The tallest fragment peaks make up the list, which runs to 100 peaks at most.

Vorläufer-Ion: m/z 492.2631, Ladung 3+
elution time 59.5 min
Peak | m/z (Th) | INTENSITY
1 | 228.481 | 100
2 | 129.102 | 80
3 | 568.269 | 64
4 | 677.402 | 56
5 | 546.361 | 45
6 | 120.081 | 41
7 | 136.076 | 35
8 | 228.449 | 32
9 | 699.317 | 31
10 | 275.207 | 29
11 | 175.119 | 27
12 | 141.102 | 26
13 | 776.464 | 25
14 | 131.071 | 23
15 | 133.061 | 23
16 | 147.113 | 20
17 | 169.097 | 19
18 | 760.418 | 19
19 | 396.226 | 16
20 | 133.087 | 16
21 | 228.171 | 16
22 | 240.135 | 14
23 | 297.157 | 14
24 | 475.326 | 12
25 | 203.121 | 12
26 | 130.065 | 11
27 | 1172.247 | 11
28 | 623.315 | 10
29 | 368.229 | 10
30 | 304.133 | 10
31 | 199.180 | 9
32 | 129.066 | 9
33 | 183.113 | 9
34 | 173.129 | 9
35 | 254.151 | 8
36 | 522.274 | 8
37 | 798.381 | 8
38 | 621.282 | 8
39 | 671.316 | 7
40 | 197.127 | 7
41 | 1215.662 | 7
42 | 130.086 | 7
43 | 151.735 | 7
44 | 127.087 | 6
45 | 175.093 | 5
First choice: PAAGVGDMVMATVKK [0.99]
Modified residues: none; Precursor error: -0.6 ppm; Bond coverage: 11 of 14; Protein match: Large ribosomal subunit protein uL14 (RPL23, P62829); Location: 53-67; Taxon: Homo sapiens; Neutral mass: 1473.767 Da; Termini: one end was not made by the enzyme; Order not fixed by the main ion series: P1-A2, G6-D7, T12-V13
Assignments: 129.07 int AG; 129.10 y1-H2O; 130.09 y1-NH3; 141.10 a2; 147.11 y1; 169.10 b2; 228.17 int VK; 240.14 b3; 275.21 y2; 297.16 b4; 304.13 int MAT; 368.23 a5; 396.23 b5; 475.33 y4; 546.36 y5; 568.27 b7; 671.32 a8; 677.40 y6; 699.32 b8; 776.46 y7; 798.38 b9

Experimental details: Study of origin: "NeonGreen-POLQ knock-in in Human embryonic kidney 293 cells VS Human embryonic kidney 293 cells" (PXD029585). Sample: Homo sapiens. Sample conditions: strain: HEK-293T; material: nuclear extract; extract: mNeonGreen-Trap immunoprecipitation. Proteolysis was carried out with trypsin. Measured on Orbitrap Exploris 480 (HCD).